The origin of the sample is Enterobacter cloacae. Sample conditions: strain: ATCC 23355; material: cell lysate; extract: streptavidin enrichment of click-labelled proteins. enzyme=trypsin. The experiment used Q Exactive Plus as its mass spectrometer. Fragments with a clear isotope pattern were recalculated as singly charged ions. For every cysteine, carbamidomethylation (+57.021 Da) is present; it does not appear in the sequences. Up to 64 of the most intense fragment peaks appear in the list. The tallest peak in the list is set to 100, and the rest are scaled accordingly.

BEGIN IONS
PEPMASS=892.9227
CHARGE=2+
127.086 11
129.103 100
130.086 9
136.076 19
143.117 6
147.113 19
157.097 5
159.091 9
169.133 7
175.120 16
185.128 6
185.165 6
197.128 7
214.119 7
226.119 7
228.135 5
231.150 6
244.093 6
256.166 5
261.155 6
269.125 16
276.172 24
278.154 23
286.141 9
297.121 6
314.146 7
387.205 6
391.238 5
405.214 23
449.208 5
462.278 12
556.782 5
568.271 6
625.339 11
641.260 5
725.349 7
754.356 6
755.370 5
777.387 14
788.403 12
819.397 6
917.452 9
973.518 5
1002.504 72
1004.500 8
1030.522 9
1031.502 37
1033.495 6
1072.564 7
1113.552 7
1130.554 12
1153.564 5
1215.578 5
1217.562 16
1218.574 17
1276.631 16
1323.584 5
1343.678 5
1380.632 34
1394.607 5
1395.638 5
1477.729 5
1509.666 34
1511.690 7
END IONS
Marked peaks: 147.113 y1 +K, 278.154 y2 +M, 391.238 y3 +I, 462.278 y4 +A, 625.339 y5 +Y, 788.403 y6 +Y, 917.452 y7 +E, 1031.502 y8 +N, 1217.562 y9 +W, 1380.632 y10 +Y, 1509.666 y11 +E, 819.397 y12 2+ +K, 276.172 b2 +FK, 405.214 b3 +E, 568.271 b4 +Y, 754.356 b5 +W, 1323.584 b9, 1394.607 b10 +A, 129.103 y1-H2O, 130.086 y1-NH3, 387.205 b3-H2O, 185.128 internal AI, 244.093 internal NE, 136.076 imm Y, 159.091 imm W, 755.370 b5 iso1, 1218.574 y9 iso1
Peptide matches:
* FKEYWNEYYAIMK | 0.99
PTMs: none | Cleavages seen: 12 of 12 | Species: Enterobacter cloacae